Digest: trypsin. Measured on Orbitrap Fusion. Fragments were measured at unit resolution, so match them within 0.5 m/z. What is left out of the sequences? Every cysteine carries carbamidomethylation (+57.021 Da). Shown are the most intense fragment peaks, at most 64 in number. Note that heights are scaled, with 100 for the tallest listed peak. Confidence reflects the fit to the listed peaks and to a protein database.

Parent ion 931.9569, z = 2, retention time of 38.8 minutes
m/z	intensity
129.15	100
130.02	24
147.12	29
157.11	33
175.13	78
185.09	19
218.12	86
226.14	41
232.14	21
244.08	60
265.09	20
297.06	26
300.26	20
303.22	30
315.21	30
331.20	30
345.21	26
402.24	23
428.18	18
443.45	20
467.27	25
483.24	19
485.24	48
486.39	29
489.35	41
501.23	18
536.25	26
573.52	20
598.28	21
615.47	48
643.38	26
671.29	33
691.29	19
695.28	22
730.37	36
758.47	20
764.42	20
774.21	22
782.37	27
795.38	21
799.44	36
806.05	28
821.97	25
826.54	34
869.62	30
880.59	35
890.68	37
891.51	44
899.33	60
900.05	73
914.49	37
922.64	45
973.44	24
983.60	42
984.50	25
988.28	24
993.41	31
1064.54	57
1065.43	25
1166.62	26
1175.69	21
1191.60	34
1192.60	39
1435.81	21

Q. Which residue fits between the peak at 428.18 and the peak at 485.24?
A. Gap 57.06: glycine (G), residue mass 57.02.

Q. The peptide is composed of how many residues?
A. A total of 18 residues.

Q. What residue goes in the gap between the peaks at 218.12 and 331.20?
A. Delta = 113.08; match: leucine or isoleucine (L/I) (residue mass 113.08).

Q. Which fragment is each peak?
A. 147.12 [y1] | 218.12 [y2] | 331.20 [y3] | 402.24 [y4] | 489.35 [y5] | 691.29 [y7] | 922.64 [y9] | 993.41 [y10] | 1064.54 [y11] | 1192.60 [y12] | 1435.81 [y14] | 185.09 [b2] | 300.26 [b3] | 428.18 [b4] | 485.24 [b5] | 671.29 [b6] | 799.44 [b7] | 129.15 [y1-H2O] | 467.27 [b5-H2O] | 157.11 [a2] | 643.38 [a6] | 782.37 [b7-NH3 or y15^2+] | 1065.43 [y11 isotope]

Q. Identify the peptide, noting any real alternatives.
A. {"LADKGWQAACASDSALAK": "confident"}

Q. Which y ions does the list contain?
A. y1, y2, y3, y4, y5, y7, y9, y10, y11, y12 and y14.

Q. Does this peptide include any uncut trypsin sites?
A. Uncut after K4; total 1.

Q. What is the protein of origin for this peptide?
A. Alanine dehydrogenase (ald, A0QVQ8), residues 324 to 341.